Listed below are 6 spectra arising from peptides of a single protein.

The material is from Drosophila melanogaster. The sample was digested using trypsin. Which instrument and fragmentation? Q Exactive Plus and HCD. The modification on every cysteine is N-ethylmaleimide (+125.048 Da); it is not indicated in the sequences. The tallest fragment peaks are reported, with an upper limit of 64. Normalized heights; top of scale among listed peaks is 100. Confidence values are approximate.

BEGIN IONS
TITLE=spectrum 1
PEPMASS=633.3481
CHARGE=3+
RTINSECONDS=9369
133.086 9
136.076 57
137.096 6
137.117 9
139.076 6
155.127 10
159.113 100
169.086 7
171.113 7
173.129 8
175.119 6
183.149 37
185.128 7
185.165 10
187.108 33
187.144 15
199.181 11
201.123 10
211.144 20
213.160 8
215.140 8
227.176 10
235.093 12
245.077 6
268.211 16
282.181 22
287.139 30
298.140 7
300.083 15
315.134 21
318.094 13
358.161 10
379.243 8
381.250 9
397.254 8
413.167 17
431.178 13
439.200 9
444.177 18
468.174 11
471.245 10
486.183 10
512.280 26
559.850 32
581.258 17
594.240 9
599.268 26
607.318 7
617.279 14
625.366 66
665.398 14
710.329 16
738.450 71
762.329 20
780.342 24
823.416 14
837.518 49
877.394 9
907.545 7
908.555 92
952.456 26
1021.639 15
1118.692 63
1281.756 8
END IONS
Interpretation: SVDDSLYPIAVLIDELK[Label:13C(6)15N(2)] 0.99
Interpreted peaks: immonium Y 136.076, y(1)-H2O 137.117, y(1) 155.127, a(2) 159.113, internal AV 171.113, internal SL-CO 173.129, internal PI-CO 183.149, internal IA 185.128, internal VL-CO 185.165, b(2) 187.108, internal LI-CO 199.181, internal SL 201.123, internal PI 211.144, internal VL 213.160, internal LI 227.176, internal DE 245.077, y(2) 268.211, internal PIA 282.181, internal DDS-H2O 300.083, internal DDS 318.094, internal IDE 358.161, y(3)-H2O 379.243, internal PIAV 381.250, y(3) 397.254, internal DDSL 431.178, internal LIDE 471.245, b(5)-H2O 486.183, y(4) 512.280, y(10)^2 559.850, b(6)-H2O 599.268, b(6) 617.279, y(5) 625.366, y(6) 738.450, b(7)-H2O 762.329, b(7) 780.342, y(7) 837.518, b(8) 877.394, y(8) 908.555, y(9) 1021.639, y(10) 1118.692, y(11) 1281.756

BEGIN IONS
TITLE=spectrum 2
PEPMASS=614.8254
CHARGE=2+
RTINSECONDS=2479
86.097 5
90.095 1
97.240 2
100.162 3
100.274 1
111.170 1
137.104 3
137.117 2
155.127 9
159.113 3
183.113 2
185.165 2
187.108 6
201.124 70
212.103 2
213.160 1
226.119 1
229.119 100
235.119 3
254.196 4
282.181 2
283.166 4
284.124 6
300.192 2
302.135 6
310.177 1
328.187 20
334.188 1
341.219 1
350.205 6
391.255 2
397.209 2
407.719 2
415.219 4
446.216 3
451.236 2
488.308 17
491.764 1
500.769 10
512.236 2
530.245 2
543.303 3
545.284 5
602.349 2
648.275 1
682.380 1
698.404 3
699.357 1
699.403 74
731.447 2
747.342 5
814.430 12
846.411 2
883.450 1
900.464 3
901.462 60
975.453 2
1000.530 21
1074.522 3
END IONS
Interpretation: DLVSDPNPHVK[Label:13C(6)15N(2)] 0.99
Interpreted peaks: immonium L/I 86.097, y(1)-H2O 137.117, y(1) 155.127, internal VS-CO 159.113, internal LV-CO 185.165, internal VS 187.108, a(2) 201.124, internal PN 212.103, internal LV 213.160, b(2) 229.119, internal PH 235.119, y(2) 254.196, internal VSD-H2O 284.124, a(3) 300.192, internal VSD 302.135, b(3)-H2O 310.177, b(3) 328.187, internal PHV 334.188, y(6)^2 350.205, y(3) 391.255, b(4)-H2O 397.209, y(7)^2 407.719, b(4) 415.219, internal PNPH 446.216, y(8)^2 451.236, y(4) 488.308, y(9)-H2O^2 491.764, y(9)^2 500.769, b(5)-H2O 512.236, b(5) 530.245, internal PNPHV 545.284, y(5) 602.349, y(6)-NH3 682.380, y(6) 699.403, y(7) 814.430, y(8)-H2O 883.450, y(8) 901.462, b(9) 975.453, y(9) 1000.530, b(10) 1074.522

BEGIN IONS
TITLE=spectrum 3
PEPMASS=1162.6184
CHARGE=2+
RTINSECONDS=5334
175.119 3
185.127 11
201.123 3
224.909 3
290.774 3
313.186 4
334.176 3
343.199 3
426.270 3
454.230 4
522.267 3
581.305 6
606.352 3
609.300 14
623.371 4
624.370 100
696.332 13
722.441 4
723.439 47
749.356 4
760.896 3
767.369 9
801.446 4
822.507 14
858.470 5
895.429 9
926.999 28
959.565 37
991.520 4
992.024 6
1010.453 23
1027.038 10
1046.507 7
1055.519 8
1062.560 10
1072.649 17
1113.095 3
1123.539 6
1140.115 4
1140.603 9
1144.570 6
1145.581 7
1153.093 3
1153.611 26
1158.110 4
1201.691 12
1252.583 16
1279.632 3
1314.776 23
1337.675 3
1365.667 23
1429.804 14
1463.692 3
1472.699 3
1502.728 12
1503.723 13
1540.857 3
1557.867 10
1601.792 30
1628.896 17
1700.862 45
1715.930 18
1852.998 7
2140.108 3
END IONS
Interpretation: TVAAEHSAQDLEIHVVPTLQR[Label:13C(6)15N(4)] 0.99
Interpreted peaks: y(1) 185.127, b(2) 201.123, y(2) 313.186, b(4) 343.199, y(3) 426.270, b(5)-H2O 454.230, a(6) 581.305, b(6) 609.300, y(5) 624.370, b(7) 696.332, y(6) 723.439, b(8)-H2O 749.356, b(8) 767.369, y(7) 822.507, y(15)^2 858.470, b(9) 895.429, y(16)^2 926.999, y(8) 959.565, y(17)^2 991.520, y(17)^2 iso1 992.024, b(10) 1010.453, y(18)^2 1027.038, y(19)^2 1062.560, y(9) 1072.649, b(11) 1123.539, precursor-H2O^2 1153.611, y(10) 1201.691, b(12) 1252.583, y(11) 1314.776, a(13) 1337.675, b(13) 1365.667, y(12) 1429.804, b(14) 1502.728, b(14) iso1 1503.723, y(13) 1557.867, b(15) 1601.792, y(14) 1628.896, b(16) 1700.862, y(15) 1715.930, y(16) 1852.998, b(20) 2140.108

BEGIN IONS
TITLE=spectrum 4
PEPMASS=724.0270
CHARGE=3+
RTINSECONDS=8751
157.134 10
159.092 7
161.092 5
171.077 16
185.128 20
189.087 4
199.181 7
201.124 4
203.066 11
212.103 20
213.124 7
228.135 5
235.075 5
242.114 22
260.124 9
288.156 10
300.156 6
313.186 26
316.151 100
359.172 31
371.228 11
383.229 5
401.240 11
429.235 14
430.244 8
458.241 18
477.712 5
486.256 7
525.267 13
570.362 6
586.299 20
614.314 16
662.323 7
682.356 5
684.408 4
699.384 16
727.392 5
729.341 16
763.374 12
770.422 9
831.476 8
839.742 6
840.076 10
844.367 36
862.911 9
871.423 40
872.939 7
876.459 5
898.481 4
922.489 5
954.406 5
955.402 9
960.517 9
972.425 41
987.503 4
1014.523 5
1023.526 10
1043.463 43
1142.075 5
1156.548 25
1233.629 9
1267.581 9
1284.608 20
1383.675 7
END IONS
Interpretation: SDLIPNFVQLAQDDQDSVR[Label:13C(6)15N(4)] 0.99
Interpreted peaks: y(1) 185.128, b(2) 203.066, internal PN 212.103, internal VQ 228.135, a(3) 288.156, internal QLA 313.186, b(3) 316.151, internal PNF 359.172, y(3) 371.228, a(4) 401.240, b(4) 429.235, internal PNFV 458.241, y(8)-H2O^2 477.712, y(4) 486.256, internal PNFVQ 586.299, y(5) 614.314, internal PNFVQL 699.384, y(6) 729.341, y(7) 844.367, y(15)-NH3^2 862.911, y(15)^2 871.423, y(8)-NH3 955.402, y(8) 972.425, b(9) 1014.523, y(9) 1043.463, y(10) 1156.548, y(11)-NH3 1267.581, y(11) 1284.608, y(12) 1383.675

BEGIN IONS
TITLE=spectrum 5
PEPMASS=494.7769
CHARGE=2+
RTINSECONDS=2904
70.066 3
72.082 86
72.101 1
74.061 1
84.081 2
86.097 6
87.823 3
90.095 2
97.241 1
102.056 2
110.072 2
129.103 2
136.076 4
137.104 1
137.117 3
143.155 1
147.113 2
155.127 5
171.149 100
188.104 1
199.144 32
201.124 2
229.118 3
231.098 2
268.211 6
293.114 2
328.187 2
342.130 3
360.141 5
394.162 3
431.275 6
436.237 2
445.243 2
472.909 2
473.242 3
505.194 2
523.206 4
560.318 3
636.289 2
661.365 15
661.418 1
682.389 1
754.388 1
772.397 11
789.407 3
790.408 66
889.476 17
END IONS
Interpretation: VVETEYLK[Label:13C(6)15N(2)] 0.99
Interpreted peaks: immonium V 72.082, immonium T 74.061, immonium L/I 86.097, immonium E 102.056, immonium Y 136.076, y(1)-H2O 137.117, y(1) 155.127, a(2) 171.149, b(2) 199.144, internal VE-CO 201.124, internal VE 229.118, internal ET 231.098, y(2) 268.211, internal EY 293.114, b(3) 328.187, internal ETE-H2O 342.130, internal ETE 360.141, internal TEY 394.162, y(3) 431.275, y(7)-H2O^2 436.237, y(7)^2 445.243, internal ETEY 523.206, y(4) 560.318, y(5) 661.365, y(6)-H2O 772.397, y(6) 790.408, y(7) 889.476

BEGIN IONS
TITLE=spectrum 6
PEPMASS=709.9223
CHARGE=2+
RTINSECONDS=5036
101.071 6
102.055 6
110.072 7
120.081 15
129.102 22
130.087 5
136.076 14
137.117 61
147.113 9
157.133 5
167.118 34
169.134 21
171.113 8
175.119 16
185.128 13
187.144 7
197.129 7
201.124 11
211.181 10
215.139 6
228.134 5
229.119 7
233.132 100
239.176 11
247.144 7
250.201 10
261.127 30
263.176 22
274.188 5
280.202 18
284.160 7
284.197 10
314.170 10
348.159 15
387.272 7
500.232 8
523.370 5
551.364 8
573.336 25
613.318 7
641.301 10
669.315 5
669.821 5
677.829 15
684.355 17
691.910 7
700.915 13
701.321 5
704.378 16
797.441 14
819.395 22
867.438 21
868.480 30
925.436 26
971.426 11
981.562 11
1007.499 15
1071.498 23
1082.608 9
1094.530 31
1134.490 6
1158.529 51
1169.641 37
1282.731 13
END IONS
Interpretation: K[Label:13C(6)15N(2)]LSTIALALGEER[Label:13C(6)15N(4)] 0.99
Interpreted peaks: immonium E 102.055, y(1)-H2O 167.118, y(1) 185.128, b(2) 250.201, y(2) 314.170, y(4) 500.232, a(5) 523.370, b(5) 551.364, y(5) 613.318, y(6) 684.355, precursor-H2O^2 700.915, y(7) 797.441, y(8) 868.480, y(9) 981.562, y(10) 1082.608, y(11) 1169.641, y(12) 1282.731

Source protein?
Serine/threonine-protein phosphatase PP2A 65 kDa regulatory subunit (Pp2A-29B, P36179).

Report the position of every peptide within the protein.
SVDDSLYPIAVLIDELK (7-23), KLSTIALALGEER (36-48), TVAAEHSAQDLEIHVVPTLQR (116-136), VVETEYLK (197-204), SDLIPNFVQLAQDDQDSVR (205-223), DLVSDPNPHVK (334-344).

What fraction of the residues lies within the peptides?
Coverage = 89/591 residues = 15%.